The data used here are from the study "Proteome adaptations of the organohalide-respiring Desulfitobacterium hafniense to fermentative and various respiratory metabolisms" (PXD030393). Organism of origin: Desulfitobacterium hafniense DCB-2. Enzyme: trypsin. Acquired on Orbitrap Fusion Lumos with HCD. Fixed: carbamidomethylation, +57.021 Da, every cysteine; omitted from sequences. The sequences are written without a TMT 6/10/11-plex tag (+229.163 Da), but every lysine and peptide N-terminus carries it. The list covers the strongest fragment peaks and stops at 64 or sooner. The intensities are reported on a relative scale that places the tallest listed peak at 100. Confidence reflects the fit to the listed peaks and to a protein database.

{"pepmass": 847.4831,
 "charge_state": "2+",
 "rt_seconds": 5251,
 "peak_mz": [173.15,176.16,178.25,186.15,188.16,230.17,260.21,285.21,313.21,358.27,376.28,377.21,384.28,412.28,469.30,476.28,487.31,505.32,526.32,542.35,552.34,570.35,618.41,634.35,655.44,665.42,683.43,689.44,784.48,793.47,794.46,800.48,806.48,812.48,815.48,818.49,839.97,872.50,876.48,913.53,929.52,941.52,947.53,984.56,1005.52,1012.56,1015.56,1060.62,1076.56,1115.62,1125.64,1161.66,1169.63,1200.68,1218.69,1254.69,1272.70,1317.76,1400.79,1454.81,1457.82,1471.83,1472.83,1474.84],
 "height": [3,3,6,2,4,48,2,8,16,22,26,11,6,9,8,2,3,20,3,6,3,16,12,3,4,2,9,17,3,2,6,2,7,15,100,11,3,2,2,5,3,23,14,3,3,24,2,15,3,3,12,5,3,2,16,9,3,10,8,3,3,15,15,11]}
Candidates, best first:
1. M(+15.99)VGTIEEAIEK (0.99)
Modified residues: oxidation on M1
Calculated mass: 1692.9374 Da
Mass error: +8.4 ppm
Backbone bonds with an ion: 10 of 10
Protein's organism: Desulfitobacterium hafniense
Precursor neutral mass: 1692.952 Da
Specificity: one end was not made by the enzyme
Residues the ladder does not order: none
Peak assignments: 376.28 -> y_1 | 505.32 -> y_2 | 618.41 -> y_3 | 689.44 -> y_4 | 818.49 -> y_5 | 947.53 -> y_6 | 1060.62 -> y_7 | 1161.66 -> y_8 | 1218.69 -> y_9 | 1317.76 -> y_10 | 377.21 -> b_1 | 476.28 -> b_2 | 634.35 -> b_4 | 876.48 -> b_6 | 1005.52 -> b_7 | 1076.56 -> b_8 | 358.27 -> y_1-H2O | 487.31 -> y_2-H2O | 800.48 -> y_5-H2O | 929.52 -> y_6-H2O | 1200.68 -> y_9-H2O | 412.28 -> b_2-CH4SO | 469.30 -> b_3-CH4SO | 570.35 -> b_4-CH4SO | 683.43 -> b_5-CH4SO | 812.48 -> b_6-CH4SO | 941.52 -> b_7-CH4SO | 1012.56 -> b_8-CH4SO | 1125.64 -> b_9-CH4SO | 1254.69 -> b_10-CH4SO | 815.48 -> parent-CH4SO++ | 230.17 -> tag ion